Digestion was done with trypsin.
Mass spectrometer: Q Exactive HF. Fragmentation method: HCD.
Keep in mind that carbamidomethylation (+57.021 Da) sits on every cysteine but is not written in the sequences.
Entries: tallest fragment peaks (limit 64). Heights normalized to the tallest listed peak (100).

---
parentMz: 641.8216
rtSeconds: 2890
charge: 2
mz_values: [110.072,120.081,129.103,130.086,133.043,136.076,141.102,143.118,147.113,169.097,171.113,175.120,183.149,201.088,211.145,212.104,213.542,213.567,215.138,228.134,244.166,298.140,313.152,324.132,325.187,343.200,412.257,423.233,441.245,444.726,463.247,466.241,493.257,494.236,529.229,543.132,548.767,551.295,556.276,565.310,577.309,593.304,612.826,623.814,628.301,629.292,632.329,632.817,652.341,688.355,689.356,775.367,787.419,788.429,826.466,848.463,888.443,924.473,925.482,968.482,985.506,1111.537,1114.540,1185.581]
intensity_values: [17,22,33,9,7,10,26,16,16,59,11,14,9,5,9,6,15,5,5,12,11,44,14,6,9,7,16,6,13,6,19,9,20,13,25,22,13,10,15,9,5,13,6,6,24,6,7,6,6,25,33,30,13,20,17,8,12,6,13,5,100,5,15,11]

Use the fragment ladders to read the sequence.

Precursor (2+) at m/z 641.8216: neutral mass 1281.629 Da.

From the C-terminus, the y series, with water plus one proton (19.018) as its origin:
y1 175.120: +156.102 = R
y ion 529.229: +354.109 = a stretch that the mass alone does not identify
y ion 628.301: +99.072 = V
y ion 775.367: +147.066 = F
y ion 888.443: +113.076 = L/I
y ion 985.506: +97.063 = P
y ion 1114.540: +129.034 = E
y ion 1185.581: +71.041 = A
Gap from the last y ion to MH+: 97.05 = P

b fragments, read from the N-terminus, starting with one proton (1.007):
b2 169.097: +168.090 = a gap that fits A + P (order open)
b3 298.140: +129.043 = E

Combined: PAEPLFV[gap 354.109]R. These steps give only the mass of each gap. Any L could be I.

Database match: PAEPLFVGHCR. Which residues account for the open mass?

GHC(+57.02) weighs 354.111, for the gap of 354.109.
Peptide mass: 1281.629 Da (calculated).

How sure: 99%
Labelled peaks:
immonium H	110.07
immonium F	120.08
immonium C(cam)	133.04
a2+	141.10
b2+	169.10
y1+	175.12
PL-CO internal	183.15
AE internal	201.09
PL internal	211.15
b3+	298.14
y7++	444.73
y8++	493.26
y4+	529.23
y9-H2O++	548.77
y10++	593.30
y5+	628.30
precursor-H2O++	632.82
y6+	775.37
y7+	888.44
y8-NH3+	968.48
y8+	985.51
y9+	1114.54
y10+	1185.58